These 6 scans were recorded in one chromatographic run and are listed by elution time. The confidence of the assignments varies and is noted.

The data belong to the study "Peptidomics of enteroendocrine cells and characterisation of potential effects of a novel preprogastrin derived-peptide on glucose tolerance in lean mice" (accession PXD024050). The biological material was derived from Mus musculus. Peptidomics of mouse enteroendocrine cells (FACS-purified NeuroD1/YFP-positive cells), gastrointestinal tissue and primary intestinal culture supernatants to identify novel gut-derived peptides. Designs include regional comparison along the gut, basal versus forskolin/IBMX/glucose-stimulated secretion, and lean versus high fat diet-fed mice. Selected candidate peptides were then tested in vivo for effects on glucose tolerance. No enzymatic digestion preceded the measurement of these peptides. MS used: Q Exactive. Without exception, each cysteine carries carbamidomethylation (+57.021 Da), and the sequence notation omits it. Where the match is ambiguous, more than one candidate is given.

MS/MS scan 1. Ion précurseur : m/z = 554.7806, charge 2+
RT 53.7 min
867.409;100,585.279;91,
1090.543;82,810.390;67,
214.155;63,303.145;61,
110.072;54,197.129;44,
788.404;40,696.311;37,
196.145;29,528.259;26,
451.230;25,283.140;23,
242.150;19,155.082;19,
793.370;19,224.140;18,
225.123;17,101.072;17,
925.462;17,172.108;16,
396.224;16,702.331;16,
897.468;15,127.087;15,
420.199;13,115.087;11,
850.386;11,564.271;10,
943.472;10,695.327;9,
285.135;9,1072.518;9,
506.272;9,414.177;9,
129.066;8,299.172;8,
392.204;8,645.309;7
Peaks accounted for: 101.072 is a(1) | 110.072 is imm H | 127.087 is GP-CO internal | 155.082 is GP internal | 214.155 is a(2) | 224.140 is b(2)-H2O | 225.123 is b(2)-NH3 | 242.150 is b(2) | 283.140 is GPQ internal | 285.135 is y(2)-H2O | 299.172 is b(3) | 303.145 is y(2) | 396.224 is b(4) | 414.177 is y(3)-NH3 | 420.199 is GPQH internal | 506.272 is b(5)-H2O | 528.259 is y(4) | 585.279 is y(5) | 645.309 is PQGPQH internal | 696.311 is y(6)-NH3 | 788.404 is b(8)-H2O | 793.370 is y(7)-NH3 | 810.390 is y(7) | 850.386 is y(8)-NH3 | 867.409 is y(8) | 925.462 is b(9)-H2O | 943.472 is b(9)
ID: QLGPQGPQHF
Reliability: 0.98
Elemental formula: C50H73N15O14 | Source protein: Gastrin (Gast, P48757) | Measured neutral mass: 1107.547 Da | Order not shown by the fragments: Q1-L2, P7-Q8

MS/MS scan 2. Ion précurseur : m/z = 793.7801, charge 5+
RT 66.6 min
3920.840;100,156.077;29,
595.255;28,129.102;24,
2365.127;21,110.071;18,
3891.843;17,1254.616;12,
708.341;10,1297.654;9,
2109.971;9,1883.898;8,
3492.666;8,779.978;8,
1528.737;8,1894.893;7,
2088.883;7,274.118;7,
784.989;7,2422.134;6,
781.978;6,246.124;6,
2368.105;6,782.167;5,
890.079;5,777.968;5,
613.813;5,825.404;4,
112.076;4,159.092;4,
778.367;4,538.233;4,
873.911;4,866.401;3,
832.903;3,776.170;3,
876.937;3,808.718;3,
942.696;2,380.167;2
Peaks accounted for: no assignments
ID: no reliable match
Measured neutral mass: 3963.864 Da

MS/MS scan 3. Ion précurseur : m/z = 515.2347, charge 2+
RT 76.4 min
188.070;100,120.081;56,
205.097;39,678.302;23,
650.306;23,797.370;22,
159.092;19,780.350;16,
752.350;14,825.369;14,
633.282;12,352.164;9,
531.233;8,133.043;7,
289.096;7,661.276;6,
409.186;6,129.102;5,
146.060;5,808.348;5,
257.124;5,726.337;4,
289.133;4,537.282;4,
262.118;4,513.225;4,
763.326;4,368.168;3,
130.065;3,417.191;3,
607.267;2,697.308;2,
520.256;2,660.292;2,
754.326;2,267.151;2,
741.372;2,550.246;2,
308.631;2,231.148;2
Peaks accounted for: 120.081 is imm F | 133.043 is imm C(cam) | 159.092 is imm W | 205.097 is y(1) | 262.118 is NF internal | 289.096 is b(3) | 289.133 is CK internal | 352.164 is y(2) | 409.186 is NFF internal | 417.191 is b(4) | 513.225 is b(5)-H2O | 531.233 is b(5) | 537.282 is KNFF internal | 550.246 is CKNF internal | 650.306 is a(6) | 660.292 is b(6)-H2O | 661.276 is b(6)-NH3 | 678.302 is b(6) | 741.372 is y(5) | 797.370 is a(7) | 808.348 is b(7)-NH3 | 825.369 is b(7)
ID: AGCKNFFW
Reliability: 0.90
Elemental formula: C49H64N12O11S | Source protein: Somatostatin (Sst, P60041) | Measured neutral mass: 1028.455 Da | Order not shown by the fragments: A1-C3

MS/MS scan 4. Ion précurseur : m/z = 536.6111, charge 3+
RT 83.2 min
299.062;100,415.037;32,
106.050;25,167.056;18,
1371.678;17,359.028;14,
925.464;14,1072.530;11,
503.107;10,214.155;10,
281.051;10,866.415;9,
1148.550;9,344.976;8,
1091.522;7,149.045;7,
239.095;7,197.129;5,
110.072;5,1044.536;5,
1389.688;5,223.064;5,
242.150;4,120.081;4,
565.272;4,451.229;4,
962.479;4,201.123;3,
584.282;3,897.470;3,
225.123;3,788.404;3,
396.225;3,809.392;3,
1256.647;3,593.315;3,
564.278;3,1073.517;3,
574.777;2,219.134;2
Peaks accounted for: 106.050 is y(1) | 110.072 is imm H | 120.081 is imm F | 201.123 is y(2)-H2O | 214.155 is a(2) | 219.134 is y(2) | 225.123 is b(2)-NH3 | 242.150 is b(2) | 396.225 is b(4) | 564.278 is b(6)-NH3 | 593.315 is b(11)-H2O^2 | 788.404 is b(8)-H2O | 925.464 is b(9)-H2O | 1072.530 is b(10)-H2O | 1073.517 is b(10)-NH3 | 1256.647 is b(12)-H2O | 1371.678 is b(13)-H2O | 1389.688 is b(13)
ID: QLGPQGPQHFIADLS
Reliability: 0.90
Elemental formula: C72H110N20O22 | Source protein: Gastrin (Gast, P48757) | Measured neutral mass: 1606.811 Da | Order not shown by the fragments: Q1-L2, G3-P4, Q5-D13

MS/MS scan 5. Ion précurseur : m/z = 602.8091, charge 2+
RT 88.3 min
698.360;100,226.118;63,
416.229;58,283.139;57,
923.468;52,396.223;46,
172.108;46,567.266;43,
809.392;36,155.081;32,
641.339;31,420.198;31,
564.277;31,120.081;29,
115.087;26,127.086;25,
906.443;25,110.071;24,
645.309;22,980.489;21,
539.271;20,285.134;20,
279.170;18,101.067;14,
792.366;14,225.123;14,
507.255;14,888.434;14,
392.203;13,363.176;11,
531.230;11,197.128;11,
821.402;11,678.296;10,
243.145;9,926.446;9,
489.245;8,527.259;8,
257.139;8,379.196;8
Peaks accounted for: 110.071 is imm H | 120.081 is imm F | 127.086 is GP-CO internal | 155.081 is GP internal | 197.128 is a(2) | 225.123 is b(2) | 226.118 is PQ internal | 257.139 is HF-CO internal | 279.170 is y(2) | 283.139 is GPQ internal | 285.134 is HF internal | 363.176 is PQH internal | 379.196 is b(4) | 396.223 is LGPQ internal | 416.229 is y(3) | 420.198 is GPQH internal | 489.245 is b(5)-H2O | 507.255 is b(5) | 527.259 is y(4)-NH3 | 564.277 is b(6) | 641.339 is y(5) | 645.309 is PQGPQH internal | 698.360 is y(6) | 809.392 is y(7)-NH3 | 906.443 is y(8)-NH3 | 923.468 is y(8) | 926.446 is b(9) | 980.489 is y(9)
ID: [-17.0265]-QLGPQGPQHFI
Reliability: 0.98
Elemental formula: C56H81N15O15 | Source protein: Gastrin (Gast, P48757) | Measured neutral mass: 1203.604 Da | Order not shown by the fragments: Q1-L2, P7-Q8, F10-I11

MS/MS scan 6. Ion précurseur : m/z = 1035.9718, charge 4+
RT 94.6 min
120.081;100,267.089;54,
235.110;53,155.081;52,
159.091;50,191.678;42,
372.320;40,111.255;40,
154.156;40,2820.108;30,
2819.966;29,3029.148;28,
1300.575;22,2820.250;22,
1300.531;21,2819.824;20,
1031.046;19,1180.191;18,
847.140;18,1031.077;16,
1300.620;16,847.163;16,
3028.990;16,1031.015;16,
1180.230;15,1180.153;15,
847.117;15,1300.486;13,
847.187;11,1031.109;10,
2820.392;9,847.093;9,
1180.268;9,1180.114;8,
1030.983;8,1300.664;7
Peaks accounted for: no assignments
ID: no reliable match
Measured neutral mass: 4139.858 Da